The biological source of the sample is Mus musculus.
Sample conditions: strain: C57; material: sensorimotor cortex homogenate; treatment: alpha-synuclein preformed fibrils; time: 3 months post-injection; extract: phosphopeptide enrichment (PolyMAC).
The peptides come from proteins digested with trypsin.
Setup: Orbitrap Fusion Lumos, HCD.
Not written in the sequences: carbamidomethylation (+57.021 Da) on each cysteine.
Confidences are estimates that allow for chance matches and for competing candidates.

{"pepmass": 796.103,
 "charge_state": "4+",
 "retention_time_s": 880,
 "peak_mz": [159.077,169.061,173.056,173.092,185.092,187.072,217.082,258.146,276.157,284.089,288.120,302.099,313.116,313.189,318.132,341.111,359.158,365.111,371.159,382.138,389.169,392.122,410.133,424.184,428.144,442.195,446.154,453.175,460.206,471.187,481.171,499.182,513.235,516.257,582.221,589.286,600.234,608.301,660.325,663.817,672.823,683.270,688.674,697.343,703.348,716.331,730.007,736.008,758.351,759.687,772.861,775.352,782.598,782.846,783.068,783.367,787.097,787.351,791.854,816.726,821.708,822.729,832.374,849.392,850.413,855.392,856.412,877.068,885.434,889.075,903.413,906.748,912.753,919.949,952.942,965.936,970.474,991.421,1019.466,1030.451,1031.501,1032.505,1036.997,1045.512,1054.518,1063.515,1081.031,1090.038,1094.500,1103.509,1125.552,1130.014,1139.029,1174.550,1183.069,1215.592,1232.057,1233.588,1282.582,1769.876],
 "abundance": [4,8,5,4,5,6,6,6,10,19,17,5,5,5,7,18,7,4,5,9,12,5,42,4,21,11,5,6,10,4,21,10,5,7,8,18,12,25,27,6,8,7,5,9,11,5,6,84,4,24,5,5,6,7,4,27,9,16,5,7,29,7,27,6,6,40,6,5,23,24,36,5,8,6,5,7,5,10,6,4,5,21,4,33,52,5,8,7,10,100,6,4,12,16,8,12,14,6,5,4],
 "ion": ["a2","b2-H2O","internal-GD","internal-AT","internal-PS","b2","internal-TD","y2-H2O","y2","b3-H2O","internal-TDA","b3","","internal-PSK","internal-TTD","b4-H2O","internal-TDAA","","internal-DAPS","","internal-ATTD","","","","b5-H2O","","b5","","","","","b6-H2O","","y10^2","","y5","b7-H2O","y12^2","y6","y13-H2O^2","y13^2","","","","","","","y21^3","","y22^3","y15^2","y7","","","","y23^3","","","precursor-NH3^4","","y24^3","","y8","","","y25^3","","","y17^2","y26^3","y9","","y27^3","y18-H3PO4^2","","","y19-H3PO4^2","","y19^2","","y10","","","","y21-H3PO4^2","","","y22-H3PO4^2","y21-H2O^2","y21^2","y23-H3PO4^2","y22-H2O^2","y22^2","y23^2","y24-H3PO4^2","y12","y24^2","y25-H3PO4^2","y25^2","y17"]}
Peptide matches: {"EGDGSATTDAAPATS[Phospho]PKAEEPSKAGDAPSEEK": "98%"}
Intensity explained: 71%
From protein: Neuromodulin (Gap43, P06837)
Position in protein: 82-113
Protein's organism: Mus musculus